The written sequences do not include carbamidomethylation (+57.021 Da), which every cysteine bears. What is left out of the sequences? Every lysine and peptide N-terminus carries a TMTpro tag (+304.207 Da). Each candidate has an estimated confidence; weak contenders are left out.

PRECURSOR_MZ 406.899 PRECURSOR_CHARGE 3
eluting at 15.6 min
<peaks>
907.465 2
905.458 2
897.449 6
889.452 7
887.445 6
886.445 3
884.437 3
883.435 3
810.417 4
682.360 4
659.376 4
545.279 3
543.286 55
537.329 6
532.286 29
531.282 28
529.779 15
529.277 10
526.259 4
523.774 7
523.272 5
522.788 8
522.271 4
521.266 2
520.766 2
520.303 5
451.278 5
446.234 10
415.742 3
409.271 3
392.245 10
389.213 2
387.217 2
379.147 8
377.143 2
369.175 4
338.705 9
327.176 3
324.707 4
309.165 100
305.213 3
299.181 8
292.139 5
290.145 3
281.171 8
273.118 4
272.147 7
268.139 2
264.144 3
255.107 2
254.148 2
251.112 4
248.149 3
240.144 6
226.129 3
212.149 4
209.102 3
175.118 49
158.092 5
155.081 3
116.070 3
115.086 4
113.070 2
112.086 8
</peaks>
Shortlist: {"SQRPGVDR": "very high, 99%"}
Modified residues: only the fixed ones; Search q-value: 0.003; Measured neutral mass: 1217.675 Da; Cleavage: one end was not made by the enzyme
Explained peaks: 543.286 [y5], 175.118 [y1], 392.245 [b1], 446.234 [y4], 338.705 [b3(2+)], 112.086 [immonium R-NH3], 522.788 [b7(2+)], 272.147 [y5(2+)], 520.303 [b2], 158.092 [y1-NH3], 369.175 [internal PGVD], 659.376 [b3-NH3], 526.259 [y5-NH3], 810.417 [y7-NH3], 273.118 [y2-NH3], 682.360 [y6-NH3], 305.213 [cleaved tag], 290.145 [y2], 415.742 [b5(2+)], 254.148 [internal PGV], 389.213 [y3]

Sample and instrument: Conditions of this sample: fraction: 1. Digest: trypsin. Fragmentation technique: HCD.